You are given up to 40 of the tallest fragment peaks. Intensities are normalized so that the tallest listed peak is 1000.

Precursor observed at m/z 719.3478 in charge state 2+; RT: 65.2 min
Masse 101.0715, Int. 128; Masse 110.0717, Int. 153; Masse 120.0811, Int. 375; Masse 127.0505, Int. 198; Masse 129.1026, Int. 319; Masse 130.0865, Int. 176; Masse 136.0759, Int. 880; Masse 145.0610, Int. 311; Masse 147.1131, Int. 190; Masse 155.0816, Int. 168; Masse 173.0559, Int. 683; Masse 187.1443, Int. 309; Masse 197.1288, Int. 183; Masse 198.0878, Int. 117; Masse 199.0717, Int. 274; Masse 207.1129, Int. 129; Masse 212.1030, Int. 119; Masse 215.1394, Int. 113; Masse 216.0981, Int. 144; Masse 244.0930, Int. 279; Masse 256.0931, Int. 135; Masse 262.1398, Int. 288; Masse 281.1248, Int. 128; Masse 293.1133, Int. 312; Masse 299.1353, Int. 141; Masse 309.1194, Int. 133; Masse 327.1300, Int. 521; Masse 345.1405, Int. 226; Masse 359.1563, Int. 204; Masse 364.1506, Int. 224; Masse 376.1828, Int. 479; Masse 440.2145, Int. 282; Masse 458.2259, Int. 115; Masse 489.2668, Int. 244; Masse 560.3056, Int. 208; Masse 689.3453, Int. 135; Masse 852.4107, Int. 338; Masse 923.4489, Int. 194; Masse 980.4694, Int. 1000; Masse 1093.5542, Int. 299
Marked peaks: 980.47 is y9; 136.08 is Imm-Y; 173.06 is b2; 327.13 is b4-H2O; 376.18 is y3; 852.41 is y7; 129.10 is y1-H2O; 293.11 is internal YE; 145.06 is a2; 187.14 is internal TL-CO; 1093.55 is y10; 262.14 is y2; 440.21 is b5-H2O; 244.09 is b3; 489.27 is y4; 345.14 is b4; 364.15 is internal AYE; 560.31 is y5; 359.16 is y3-NH3; 923.45 is y8; 147.11 is y1; 197.13 is internal TL-H2O; 130.09 is y1-NH3; 216.10 is a3; 689.35 is y6; 458.23 is b5; 215.14 is internal TL
Interpretation: N(+0.98)GATLGAYEAINDK
Probability: 99%
Other possibilities: none found
Mods: deamidation on N1
Theoretical neutral mass: 1436.6783 Da
Share of listed intensity explained: 80%
Bond coverage: 12 of 13
Residues whose order the peaks leave open: N1-G2

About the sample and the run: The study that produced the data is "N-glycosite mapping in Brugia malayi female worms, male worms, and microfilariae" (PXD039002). Sample: Brugia malayi. Experimental condition: material: microfilariae; time: microfilariae; treatment: PNGase F deglycosylation in 18O water; extract: total tryptic peptides (no enrichment). The protease used was trypsin. Instrument: Q Exactive (fragmentation by HCD).